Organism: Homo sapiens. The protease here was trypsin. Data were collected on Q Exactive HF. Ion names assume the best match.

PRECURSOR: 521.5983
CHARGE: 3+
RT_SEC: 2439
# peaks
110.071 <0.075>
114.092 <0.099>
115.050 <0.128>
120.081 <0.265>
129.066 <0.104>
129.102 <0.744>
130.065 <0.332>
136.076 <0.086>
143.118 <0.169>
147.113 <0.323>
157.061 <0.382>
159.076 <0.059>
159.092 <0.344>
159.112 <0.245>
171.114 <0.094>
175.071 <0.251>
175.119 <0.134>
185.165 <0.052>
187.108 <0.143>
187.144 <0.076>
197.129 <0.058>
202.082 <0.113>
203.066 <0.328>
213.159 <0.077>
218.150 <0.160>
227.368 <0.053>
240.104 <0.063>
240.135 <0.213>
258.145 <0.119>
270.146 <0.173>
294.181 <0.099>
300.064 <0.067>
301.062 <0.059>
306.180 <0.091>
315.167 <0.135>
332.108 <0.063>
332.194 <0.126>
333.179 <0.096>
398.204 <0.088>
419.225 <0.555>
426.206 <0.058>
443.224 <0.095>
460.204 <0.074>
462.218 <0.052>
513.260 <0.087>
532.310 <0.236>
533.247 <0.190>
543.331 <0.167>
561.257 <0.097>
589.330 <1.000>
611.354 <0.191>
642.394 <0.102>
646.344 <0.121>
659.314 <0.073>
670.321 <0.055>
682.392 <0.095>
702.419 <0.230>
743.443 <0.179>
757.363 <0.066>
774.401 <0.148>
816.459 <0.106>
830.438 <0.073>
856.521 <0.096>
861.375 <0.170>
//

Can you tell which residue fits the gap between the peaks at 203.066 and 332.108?
The gap amounts to 129.042; the matching residue is glutamate (E) at residue mass 129.043.

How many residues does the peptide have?
Number of residues: 14.

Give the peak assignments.
y1+ (147.113), y2+ (218.150), y3+ (332.194), y4+ (419.225), y5+ (532.310), y6+ (589.330), y7+ (702.419), y8+ (816.459), b2+ (203.066), b3+ (332.108), b4+ (460.204), b5+ (561.257), b7+ (861.375), y1-H2O+ (129.102), y3-NH3+ (315.167), y5-NH3++ (258.145), a2+ (175.071), int(LG-CO) (143.118), int(LG) (171.114), int(SN) (202.082), immonium W (159.092)

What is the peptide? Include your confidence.
SDEKTWNLGLSNAK (confidence 99%)

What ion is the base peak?
The peak at m/z 589.330 belongs to y6+, i.e. the last 6 residues (GLSNAK), charge 1+.

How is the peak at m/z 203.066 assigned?
Ion: b2+. m/z: 203.066. Corresponds to the first 2 residues (SD), charge 1+.